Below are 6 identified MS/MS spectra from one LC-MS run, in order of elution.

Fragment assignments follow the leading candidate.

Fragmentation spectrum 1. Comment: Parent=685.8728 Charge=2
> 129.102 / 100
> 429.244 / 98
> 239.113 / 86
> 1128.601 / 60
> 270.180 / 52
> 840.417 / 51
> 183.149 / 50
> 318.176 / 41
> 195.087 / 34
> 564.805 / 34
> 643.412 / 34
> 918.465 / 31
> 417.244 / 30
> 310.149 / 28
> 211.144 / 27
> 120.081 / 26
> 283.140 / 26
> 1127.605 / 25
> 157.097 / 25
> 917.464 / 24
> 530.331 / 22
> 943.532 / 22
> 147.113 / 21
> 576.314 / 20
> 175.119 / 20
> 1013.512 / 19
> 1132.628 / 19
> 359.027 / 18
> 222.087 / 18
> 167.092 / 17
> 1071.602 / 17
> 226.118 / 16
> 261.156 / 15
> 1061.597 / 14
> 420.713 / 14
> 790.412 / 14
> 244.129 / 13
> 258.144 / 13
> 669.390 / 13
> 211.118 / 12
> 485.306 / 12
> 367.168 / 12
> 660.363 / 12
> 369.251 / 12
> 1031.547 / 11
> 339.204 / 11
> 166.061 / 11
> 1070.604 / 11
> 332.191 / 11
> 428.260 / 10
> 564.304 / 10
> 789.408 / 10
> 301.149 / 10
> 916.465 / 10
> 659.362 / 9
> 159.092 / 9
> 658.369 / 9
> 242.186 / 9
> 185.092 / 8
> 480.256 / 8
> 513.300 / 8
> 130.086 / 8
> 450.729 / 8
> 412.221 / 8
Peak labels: 147.11 -> y1 +K, 332.19 -> y3 +GQ, 429.24 -> y4 +P, 576.31 -> y5 +F, 1061.60 -> y10, 1132.63 -> y11 +A, 239.11 -> b2 +TH, 310.15 -> b3 +A, 367.17 -> b4 +G, 480.26 -> b5 +L, 129.10 -> y1-H2O, 130.09 -> y1-NH3, 258.14 -> y2-NH3, 412.22 -> y4-NH3, 211.12 -> a2, 283.14 -> internal-PGQ, 120.08 -> imm F
Shortlist:
1. THAGLTTLFPGQK [near certain]
Error: -3.2 ppm
Matched intensity: 35%
Protein: RNA exonuclease 1 homolog (Rexo1, Q7TT28)
Order not shown by the fragments: T1-H2, T6-L8, G11-Q12

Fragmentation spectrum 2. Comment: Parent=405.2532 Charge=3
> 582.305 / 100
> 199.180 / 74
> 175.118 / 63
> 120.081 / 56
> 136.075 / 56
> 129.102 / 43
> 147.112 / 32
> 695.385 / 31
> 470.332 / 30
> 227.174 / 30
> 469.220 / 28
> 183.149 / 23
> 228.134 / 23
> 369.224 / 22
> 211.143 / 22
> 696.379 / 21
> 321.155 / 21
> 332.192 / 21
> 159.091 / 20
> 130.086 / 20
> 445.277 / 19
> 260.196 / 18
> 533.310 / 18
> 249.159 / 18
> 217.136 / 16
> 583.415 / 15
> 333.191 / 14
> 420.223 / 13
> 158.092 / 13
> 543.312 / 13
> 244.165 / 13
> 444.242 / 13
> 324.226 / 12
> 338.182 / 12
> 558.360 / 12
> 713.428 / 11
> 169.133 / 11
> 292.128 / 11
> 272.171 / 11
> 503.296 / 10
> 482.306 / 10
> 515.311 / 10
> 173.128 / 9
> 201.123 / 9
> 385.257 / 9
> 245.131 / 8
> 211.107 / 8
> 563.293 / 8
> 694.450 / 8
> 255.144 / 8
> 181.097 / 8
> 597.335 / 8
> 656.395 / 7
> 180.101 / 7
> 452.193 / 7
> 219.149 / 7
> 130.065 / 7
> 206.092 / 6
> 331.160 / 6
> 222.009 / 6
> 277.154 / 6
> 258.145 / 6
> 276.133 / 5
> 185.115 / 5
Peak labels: 147.11 -> y1 +K, 332.19 -> y3 +GQ, 445.28 -> y4 +L, 558.36 -> y5 +L, 331.16 -> b3 +KSD, 444.24 -> b4 +I, 543.31 -> b5 +V, 656.40 -> b6 +L, 129.10 -> y1-H2O, 130.09 -> y1-NH3, 258.15 -> y2-NH3
Shortlist:
1. KSDIVLLLGQK [very likely]
Error: -5.3 ppm
Matched intensity: 16%
Protein: Tyrosine-protein kinase Fer (Fer, P70451)
Order not shown by the fragments: K1-D3, G9-Q10

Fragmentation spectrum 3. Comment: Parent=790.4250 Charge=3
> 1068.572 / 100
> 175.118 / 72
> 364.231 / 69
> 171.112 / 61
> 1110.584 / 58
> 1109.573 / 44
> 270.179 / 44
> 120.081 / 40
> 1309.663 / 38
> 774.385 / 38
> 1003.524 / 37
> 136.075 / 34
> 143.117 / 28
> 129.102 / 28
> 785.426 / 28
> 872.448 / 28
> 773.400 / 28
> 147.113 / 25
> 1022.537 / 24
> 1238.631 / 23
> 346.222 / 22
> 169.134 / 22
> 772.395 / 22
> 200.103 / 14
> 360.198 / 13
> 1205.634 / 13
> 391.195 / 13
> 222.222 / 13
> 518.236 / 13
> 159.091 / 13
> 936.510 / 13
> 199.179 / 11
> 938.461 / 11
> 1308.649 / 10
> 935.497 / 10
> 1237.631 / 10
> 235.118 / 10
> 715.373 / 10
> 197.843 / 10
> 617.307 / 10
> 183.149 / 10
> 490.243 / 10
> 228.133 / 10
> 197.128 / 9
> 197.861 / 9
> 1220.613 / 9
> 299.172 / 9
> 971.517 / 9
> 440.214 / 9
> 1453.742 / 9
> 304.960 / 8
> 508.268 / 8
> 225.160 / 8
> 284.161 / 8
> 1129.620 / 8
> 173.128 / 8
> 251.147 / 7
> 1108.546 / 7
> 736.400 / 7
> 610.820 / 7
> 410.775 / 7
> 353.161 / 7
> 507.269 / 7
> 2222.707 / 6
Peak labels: 175.12 -> y1 +R, 490.24 -> y4 +NNS, 785.43 -> y7 +PVV, 872.45 -> y8 +S, 971.52 -> y9 +V, 1068.57 -> y10 +P, 1205.63 -> y11 +H, 1453.74 -> y13 +TF, 1003.52 -> y18²⁺, 364.23 -> b3 +LIH, 346.22 -> b3-H2O, 199.18 -> a2, 284.16 -> internal-PVS, 440.21 -> internal-PIDN, 120.08 -> imm F
Shortlist:
1. LIHPIDNITFHPVSPVVNNSR [very likely]
Error: -5.1 ppm
Matched intensity: 36%
Protein: Abasic site processing protein HMCES (Hmces, Q8R1M0)
Order not shown by the fragments: L1-H3, P4-I8, T9-F10, P15-V17, N18-S20

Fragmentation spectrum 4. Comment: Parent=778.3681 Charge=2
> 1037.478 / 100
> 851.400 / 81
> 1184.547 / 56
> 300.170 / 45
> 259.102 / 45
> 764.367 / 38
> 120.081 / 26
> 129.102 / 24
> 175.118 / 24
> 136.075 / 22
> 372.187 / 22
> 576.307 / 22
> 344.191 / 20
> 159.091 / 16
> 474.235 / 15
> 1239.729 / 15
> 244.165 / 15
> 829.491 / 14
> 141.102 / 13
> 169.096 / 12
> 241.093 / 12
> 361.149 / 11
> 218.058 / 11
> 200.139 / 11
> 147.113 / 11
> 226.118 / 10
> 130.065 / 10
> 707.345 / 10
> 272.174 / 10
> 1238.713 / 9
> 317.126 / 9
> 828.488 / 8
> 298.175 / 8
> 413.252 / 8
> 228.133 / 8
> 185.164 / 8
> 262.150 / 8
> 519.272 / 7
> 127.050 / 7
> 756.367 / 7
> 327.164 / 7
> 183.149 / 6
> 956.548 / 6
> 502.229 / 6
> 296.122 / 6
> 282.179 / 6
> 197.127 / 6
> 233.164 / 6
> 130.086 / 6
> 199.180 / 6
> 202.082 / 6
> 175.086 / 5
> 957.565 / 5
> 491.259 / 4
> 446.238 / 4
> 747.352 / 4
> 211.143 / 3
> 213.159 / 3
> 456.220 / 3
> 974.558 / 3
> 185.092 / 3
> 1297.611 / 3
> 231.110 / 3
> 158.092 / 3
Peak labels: 175.12 -> y1 +R, 262.15 -> y2 +S, 576.31 -> y6, 707.35 -> y7 +M, 764.37 -> y8 +G, 851.40 -> y9 +S, 1037.48 -> y10 +W, 1184.55 -> y11 +F, 259.10 -> b3 +GSN, 372.19 -> b4 +L, 158.09 -> y1-NH3, 127.05 -> b2-H2O, 241.09 -> b3-H2O, 502.23 -> b5-NH3, 231.11 -> a3, 344.19 -> a4, 200.14 -> internal-NL-CO, 202.08 -> internal-SN, 228.13 -> internal-NL, 120.08 -> imm F, 159.09 -> imm W
Shortlist:
1. GSNLFWSGMGGSISR [near certain]
Error: -2.1 ppm
Matched intensity: 57%
Protein: Nucleolar protein 8 (Nol8, Q3UHX0)
Order not shown by the fragments: G1-N3, G10-I13

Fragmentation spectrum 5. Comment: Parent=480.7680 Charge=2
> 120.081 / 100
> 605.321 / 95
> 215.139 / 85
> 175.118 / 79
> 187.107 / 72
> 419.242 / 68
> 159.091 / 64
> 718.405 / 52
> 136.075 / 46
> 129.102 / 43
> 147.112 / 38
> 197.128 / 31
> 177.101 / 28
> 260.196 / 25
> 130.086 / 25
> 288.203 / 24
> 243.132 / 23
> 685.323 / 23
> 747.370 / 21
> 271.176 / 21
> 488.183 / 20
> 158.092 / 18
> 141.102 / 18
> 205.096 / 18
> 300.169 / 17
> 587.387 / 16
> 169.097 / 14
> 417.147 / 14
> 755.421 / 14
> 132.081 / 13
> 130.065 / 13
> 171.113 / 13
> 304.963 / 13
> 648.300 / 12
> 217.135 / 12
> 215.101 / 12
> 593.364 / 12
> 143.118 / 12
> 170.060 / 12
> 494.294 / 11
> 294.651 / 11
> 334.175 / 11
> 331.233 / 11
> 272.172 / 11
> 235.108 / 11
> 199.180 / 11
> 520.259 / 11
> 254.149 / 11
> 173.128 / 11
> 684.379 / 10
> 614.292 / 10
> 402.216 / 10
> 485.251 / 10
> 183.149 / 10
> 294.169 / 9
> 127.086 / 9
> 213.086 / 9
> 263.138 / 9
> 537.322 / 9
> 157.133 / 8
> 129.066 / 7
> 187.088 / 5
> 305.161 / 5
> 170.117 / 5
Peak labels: 175.12 -> y1 +R, 288.20 -> y2 +L, 419.24 -> y3 +M, 605.32 -> y4 +W, 718.41 -> y5 +L, 243.13 -> b2 +EL, 158.09 -> y1-NH3, 271.18 -> y2-NH3, 402.22 -> y3-NH3, 294.65 -> y4-NH3²⁺, 215.14 -> a2, 159.09 -> imm W
Shortlist:
1. ELLWMLR [very likely]
Error: -5.0 ppm
Matched intensity: 37%
Protein: Izumo sperm-egg fusion protein 1 (Izumo1, Q9D9J7)
Order not shown by the fragments: E1-L2

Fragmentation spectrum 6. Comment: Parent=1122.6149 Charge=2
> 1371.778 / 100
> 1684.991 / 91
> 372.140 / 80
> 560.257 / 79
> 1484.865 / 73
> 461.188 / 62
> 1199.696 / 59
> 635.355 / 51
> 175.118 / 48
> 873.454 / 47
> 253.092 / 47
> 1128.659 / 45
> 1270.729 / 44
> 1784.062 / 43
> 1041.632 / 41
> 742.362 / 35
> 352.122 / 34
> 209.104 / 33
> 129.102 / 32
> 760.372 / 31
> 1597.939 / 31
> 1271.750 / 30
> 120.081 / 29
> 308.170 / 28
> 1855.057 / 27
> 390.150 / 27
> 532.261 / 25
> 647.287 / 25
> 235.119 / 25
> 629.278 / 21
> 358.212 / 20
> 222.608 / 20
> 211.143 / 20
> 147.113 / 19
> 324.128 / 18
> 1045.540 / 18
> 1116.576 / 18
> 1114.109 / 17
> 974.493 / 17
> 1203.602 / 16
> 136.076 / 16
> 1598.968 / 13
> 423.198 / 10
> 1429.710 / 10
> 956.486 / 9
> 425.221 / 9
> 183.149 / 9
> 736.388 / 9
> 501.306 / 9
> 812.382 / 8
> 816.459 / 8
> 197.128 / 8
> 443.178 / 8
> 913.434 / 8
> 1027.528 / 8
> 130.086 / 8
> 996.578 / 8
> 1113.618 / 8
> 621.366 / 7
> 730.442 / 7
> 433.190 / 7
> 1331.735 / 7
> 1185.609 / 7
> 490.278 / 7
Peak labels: 175.12 -> y1 +R, 730.44 -> y6, 1041.63 -> y9 +PTI, 1128.66 -> y10 +S, 1199.70 -> y11 +A, 1270.73 -> y12 +A, 1371.78 -> y13 +T, 1484.87 -> y14 +L, 1597.94 -> y15 +L, 1684.99 -> y16 +S, 1784.06 -> y17 +V, 996.58 -> y19²⁺ +HA, 253.09 -> b2 +HD, 390.15 -> b3 +H, 461.19 -> b4 +A, 560.26 -> b5 +V, 647.29 -> b6 +S, 760.37 -> b7 +L, 873.45 -> b8 +L, 974.49 -> b9 +T, 1045.54 -> b10 +A, 1116.58 -> b11 +A, 1203.60 -> b12 +S, 372.14 -> b3-H2O, 443.18 -> b4-H2O, 629.28 -> b6-H2O, 742.36 -> b7-H2O, 956.49 -> b9-H2O, 1027.53 -> b10-H2O, 1185.61 -> b12-H2O, 433.19 -> a4, 532.26 -> a5, 1113.62 -> precursor-H2O²⁺, 1114.11 -> precursor-NH3²⁺, 209.10 -> internal-HA, 308.17 -> internal-HAV, 324.13 -> internal-DHA, 423.20 -> internal-DHAV
Shortlist:
1. HDHAVSLLTAASPTISLLLER [near certain]
Error: -5.4 ppm
Matched intensity: 74%
Protein: Protein scribble homolog (Scrib, Q80U72)
Order not shown by the fragments: H1-D2, P13-I15, S16-E20

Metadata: This sample is of Mus musculus origin. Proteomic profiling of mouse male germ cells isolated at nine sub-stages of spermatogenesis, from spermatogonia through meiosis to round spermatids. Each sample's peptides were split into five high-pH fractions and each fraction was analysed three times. Sample details: material: male germ cells; fraction: fraction 5. Digestion enzyme: trypsin. Measured on Q Exactive HF (HCD).